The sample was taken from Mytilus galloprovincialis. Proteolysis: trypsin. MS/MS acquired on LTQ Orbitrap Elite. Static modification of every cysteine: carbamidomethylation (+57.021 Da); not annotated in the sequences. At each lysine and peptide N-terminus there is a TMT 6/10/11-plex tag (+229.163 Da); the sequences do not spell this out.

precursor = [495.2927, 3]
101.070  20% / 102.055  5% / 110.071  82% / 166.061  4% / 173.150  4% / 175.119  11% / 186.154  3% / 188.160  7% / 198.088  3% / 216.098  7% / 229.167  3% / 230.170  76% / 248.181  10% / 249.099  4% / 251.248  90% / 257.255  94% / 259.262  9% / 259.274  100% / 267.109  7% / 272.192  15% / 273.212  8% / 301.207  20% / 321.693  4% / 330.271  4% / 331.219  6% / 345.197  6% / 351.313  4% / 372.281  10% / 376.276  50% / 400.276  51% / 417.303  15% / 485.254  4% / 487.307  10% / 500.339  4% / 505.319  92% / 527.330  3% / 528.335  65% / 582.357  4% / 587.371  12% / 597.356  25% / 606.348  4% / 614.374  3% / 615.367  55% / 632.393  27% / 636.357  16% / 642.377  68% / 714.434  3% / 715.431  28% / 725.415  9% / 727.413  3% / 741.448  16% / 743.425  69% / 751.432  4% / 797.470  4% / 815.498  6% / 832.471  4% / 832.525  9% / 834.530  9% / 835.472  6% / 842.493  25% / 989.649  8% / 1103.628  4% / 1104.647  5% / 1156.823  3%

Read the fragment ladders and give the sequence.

Converting the precursor at m/z 495.2927 (3+) to neutral mass gives 1482.856 Da.

From a start of water plus a proton (19.018), the y ions read from the C-terminal end:
y1 376.276: +357.258 = K(+229.16)
y2 505.319: +129.043 = E
y3 642.377: +137.058 = H
y4 741.448: +99.071 = V
Remainder from the last y ion to MH+: 742.42 = a gap, not read here

Beginning at a proton (1.007), read the b ions from the N-terminus:
b1 301.207: +300.200 = A with the terminal +229.16
b2 400.276: +99.069 = V
b3 528.335: +128.059 = Q
b4 615.367: +87.032 = S
b5 743.425: +128.058 = Q
b6 842.493: +99.068 = V
From: last b ion; to: whole peptide (MH+ - H2O); difference: 623.36 = a gap, not read here

Peptide matched to the spectrum: AVQSQVHEK, computed mass 1482.856 Da.

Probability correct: 0.99
Fragment assignments: imm Q (101.070) | imm E (102.055) | imm H (110.071) | int QS-H2O (198.088) | int QS (216.098) | intact tag (230.170) | int HE-H2O (249.099) | int HE (267.109) | a1 (273.212) | b1 (301.207) | y3^2 (321.693) | a2 (372.281) | y1 (376.276) | b2 (400.276) | y2-H2O (487.307) | a3 (500.339) | y2 (505.319) | b3 (528.335) | a4 (587.371) | b4-H2O (597.356) | b4 (615.367) | y3 (642.377) | a5 (715.431) | b5-H2O (725.415) | y4 (741.448) | b5 (743.425) | b6 (842.493)